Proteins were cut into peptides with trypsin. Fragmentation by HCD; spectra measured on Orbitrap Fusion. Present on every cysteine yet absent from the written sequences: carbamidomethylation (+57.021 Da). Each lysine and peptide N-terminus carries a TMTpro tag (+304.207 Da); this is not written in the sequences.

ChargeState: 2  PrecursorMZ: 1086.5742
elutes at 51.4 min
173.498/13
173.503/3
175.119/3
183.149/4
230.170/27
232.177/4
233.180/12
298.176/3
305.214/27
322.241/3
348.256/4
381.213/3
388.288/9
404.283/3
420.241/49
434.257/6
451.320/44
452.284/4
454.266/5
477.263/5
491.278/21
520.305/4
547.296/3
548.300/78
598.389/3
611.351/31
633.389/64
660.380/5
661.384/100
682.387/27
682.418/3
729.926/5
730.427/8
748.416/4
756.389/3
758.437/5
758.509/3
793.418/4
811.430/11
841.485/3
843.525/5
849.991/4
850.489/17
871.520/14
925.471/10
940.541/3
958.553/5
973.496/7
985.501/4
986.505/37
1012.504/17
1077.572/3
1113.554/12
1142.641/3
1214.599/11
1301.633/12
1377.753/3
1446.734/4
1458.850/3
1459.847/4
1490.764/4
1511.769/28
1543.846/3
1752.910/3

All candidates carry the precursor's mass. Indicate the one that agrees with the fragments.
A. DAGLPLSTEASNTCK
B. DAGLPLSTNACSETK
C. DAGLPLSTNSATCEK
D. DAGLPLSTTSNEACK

Choice D (DAGLPLSTTSNEACK). Compare the matched b and y ions: 15 for A, 14 for B, 14 for C and 20 for D.

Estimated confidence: 99%
Fragment assignments: b4 (661.384); b3 (548.300); a4 (633.389); b1 (420.241); y1 (451.320); y2 (611.351); y11 (1511.769); y3 (682.387); tag ion (305.214); b2 (491.278); y6 (1012.504); b6 (871.520); y9 (1301.633); y7 (1113.554); y4 (811.430); y8 (1214.599); y5 (925.471); b7 (958.553); a6 (843.525); b5 (758.437); a3 (520.305); y4-H2O (793.418); b12 (1490.764); PLS internal (298.176); y14 (1752.910); precursor-H2O++ (1077.572); b7-H2O (940.541); y11++ (756.389); b9-H2O (1142.641)